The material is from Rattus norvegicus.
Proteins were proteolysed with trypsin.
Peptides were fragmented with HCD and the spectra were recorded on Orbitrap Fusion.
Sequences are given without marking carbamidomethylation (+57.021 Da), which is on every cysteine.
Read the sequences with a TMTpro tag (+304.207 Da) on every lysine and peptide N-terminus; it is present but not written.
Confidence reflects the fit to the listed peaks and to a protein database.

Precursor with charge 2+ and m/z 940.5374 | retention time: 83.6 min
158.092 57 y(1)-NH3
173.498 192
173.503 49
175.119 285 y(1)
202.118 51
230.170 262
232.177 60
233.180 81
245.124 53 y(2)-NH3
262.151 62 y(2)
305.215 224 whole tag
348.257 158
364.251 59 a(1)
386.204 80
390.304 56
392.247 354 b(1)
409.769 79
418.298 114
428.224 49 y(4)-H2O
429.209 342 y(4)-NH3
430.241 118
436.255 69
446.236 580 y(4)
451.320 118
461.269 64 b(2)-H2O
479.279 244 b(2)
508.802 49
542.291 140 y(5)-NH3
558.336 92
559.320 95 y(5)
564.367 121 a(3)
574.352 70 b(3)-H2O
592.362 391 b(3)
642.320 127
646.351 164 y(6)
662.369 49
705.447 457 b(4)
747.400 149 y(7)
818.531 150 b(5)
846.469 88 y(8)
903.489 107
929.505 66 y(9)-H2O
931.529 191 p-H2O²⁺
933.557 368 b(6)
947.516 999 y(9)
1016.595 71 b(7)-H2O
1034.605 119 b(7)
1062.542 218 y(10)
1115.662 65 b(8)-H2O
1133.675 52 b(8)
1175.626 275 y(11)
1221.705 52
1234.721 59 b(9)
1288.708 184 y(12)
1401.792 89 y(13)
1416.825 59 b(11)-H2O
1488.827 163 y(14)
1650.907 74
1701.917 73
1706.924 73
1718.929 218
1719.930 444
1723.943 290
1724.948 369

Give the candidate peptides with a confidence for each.
SSLLLDTVTSIPSSR (prob. 99%)

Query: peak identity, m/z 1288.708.
That peak, m/z 1288.708, is y(12): the last 12 residues (LLDTVTSIPSSR), charge 1+.

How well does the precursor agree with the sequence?
The theoretical m/z is 940.5366, which gives an error of +0.8 ppm.

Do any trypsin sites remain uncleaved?
None present.